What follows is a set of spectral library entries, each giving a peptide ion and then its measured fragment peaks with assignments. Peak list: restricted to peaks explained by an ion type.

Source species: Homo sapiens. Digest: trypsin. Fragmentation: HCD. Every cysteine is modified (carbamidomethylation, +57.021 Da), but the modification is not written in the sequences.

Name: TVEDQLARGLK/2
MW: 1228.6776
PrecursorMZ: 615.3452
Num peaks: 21
101.07 156 imm(Q)
102.06 73 imm(E)
129.10 366 y1-H2O
130.09 156 y1-NH3
147.11 276 y1
173.13 999 a2
201.12 403 b2
450.77 63 y8^2
506.28 77 y9-H2O^2
515.29 256 y9^2
544.36 125 y5
564.82 100 y10^2
606.34 65 prec-H2O^2
606.84 57 prec-NH3^2
657.45 97 y6
785.51 156 y7
900.53 180 y8
970.50 79 b9
1011.56 87 y9-H2O
1029.57 561 y9
1083.58 87 b10
Match probability: 99%